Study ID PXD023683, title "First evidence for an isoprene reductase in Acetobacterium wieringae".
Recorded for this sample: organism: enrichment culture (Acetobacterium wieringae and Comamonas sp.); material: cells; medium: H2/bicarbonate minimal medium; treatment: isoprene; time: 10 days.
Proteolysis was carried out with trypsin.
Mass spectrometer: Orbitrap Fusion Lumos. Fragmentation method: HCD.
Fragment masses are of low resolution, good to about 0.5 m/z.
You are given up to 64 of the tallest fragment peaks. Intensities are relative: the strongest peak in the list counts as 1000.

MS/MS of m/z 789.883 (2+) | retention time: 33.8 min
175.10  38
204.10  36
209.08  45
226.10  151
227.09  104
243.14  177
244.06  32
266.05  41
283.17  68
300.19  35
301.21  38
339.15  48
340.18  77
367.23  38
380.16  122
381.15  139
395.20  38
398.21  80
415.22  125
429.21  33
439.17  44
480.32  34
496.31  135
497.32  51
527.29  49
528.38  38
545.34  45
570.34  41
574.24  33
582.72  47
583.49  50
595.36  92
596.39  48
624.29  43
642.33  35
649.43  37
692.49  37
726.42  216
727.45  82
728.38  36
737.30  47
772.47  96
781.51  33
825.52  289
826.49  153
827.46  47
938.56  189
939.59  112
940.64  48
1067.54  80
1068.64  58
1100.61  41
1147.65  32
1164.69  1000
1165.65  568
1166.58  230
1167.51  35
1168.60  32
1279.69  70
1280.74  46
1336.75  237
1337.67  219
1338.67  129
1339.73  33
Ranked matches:
1) NQGDPEIVMVTYGR, probability 99%
Calculated mass: 1577.7508 Da; Backbone bonds with an ion: 11 of 13; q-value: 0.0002; Measured neutral mass: 1577.751 Da; Order not shown by the fragments: N1-Q2, Y12-G13
Interpreted peaks:
m/z 175.10: y1
m/z 226.10: b2-NH3
m/z 243.14: b2
m/z 283.17: b3-NH3
m/z 300.19: b3
m/z 395.20: y3
m/z 398.21: b4-NH3
m/z 415.22: b4
m/z 496.31: y4
m/z 497.32: y4+i
m/z 595.36: y5
m/z 596.39: y5+i
m/z 624.29: b6-NH3
m/z 726.42: y6
m/z 727.45: y6+i
m/z 737.30: b7-NH3
m/z 825.52: y7
m/z 826.49: y7+i
m/z 938.56: y8
m/z 939.59: y8+i
m/z 1067.54: y9
m/z 1068.64: y9+i
m/z 1147.65: y10-NH3
m/z 1164.69: y10
m/z 1165.65: y10+i
m/z 1279.69: y11
m/z 1280.74: y11+i
m/z 1336.75: y12
m/z 1337.67: y12+i